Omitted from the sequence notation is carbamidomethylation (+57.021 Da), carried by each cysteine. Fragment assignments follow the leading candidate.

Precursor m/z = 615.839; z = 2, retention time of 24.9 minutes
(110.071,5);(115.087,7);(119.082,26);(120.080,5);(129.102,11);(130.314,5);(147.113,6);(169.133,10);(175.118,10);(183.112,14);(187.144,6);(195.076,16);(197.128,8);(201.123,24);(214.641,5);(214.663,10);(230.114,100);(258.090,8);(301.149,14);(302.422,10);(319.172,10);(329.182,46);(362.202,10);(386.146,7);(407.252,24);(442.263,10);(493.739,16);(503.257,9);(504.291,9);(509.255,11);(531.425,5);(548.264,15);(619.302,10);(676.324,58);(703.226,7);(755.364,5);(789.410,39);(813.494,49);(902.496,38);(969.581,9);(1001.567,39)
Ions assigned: 147.11 y1 +K | 362.20 y3 +NT | 548.26 y5 +GE | 619.30 y6 +A | 676.32 y7 +G | 789.41 y8 +L | 902.50 y9 +L | 1001.57 y10 +V | 230.11 b2 +TQ | 329.18 b3 +V | 442.26 b4 +L | 129.10 y1-H2O | 301.15 y6-H2O^2
Match: TQVLLGAGENTK
Confidence: confident, 99%
Modifications: none | Elemental formula: C52H91N15O19 | Explained intensity: 54% | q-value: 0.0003 | Source protein: Plasma protease C1 inhibitor (SERPING1, P05155) | Stretches of unproven order: T1-Q2, G8-E9, N10-T11

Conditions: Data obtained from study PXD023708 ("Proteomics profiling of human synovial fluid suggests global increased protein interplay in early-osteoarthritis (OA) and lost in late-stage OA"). Derived from Homo sapiens. Recorded for this sample: material: synovial fluid; clinical group: knee osteoarthritis. enzyme=trypsin. Run on Q Exactive HF-X, fragmented with HCD.